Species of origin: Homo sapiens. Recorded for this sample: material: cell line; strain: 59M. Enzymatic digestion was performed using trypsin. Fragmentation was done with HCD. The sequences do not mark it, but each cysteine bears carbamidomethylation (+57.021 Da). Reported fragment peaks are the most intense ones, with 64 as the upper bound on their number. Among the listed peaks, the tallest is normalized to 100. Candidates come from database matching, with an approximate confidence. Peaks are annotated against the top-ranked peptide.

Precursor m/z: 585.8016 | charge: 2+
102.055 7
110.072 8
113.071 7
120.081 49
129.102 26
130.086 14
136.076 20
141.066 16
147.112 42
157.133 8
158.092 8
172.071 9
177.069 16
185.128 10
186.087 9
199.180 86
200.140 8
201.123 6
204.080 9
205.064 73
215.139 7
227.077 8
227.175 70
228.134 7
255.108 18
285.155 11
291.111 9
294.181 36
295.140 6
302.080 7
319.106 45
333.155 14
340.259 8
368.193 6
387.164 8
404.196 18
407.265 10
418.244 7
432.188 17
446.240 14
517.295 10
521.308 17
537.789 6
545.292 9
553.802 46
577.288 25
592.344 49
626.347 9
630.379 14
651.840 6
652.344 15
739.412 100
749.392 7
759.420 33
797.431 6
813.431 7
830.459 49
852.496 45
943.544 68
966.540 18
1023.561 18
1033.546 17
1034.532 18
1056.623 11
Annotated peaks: 120.081 -> immonium F, 129.102 -> y1-H2O, 130.086 -> y1-NH3, 141.066 -> b2-CH4SO, 147.112 -> y1, 158.092 -> internal-AN-CO, 172.071 -> internal-GN, 177.069 -> a2, 186.087 -> internal-AN, 200.140 -> internal-NI-CO, 205.064 -> b2, 228.134 -> internal-NI, 255.108 -> b3-CH4SO, 285.155 -> internal-GNI, 291.111 -> a3, 294.181 -> y2, 302.080 -> b3-NH3, 319.106 -> b3, 333.155 -> internal-FAN, 368.193 -> b4-CH4SO, 404.196 -> a4, 407.265 -> y3, 432.188 -> b4, 446.240 -> internal-NIFA, 521.308 -> y4, 553.802 -> parent-CH4SO^2, 577.288 -> parent-NH3^2, 592.344 -> y5, 739.412 -> y6, 852.496 -> y7, 966.540 -> y8, 1023.561 -> y9
Matches: {"M[Oxidation]GNIFANLFK": "almost certain, 99%"}
Elemental formula: C54H83N13O14S; Calculated mass: 1169.5903 Da; Mass error: -1.4 ppm; Explained intensity: 59%; Backbone bonds with an ion: 9 of 9; Source protein: ADP-ribosylation factor 1 (ARF1, P84077); Position in protein: 1-10; Protein's organism: Homo sapiens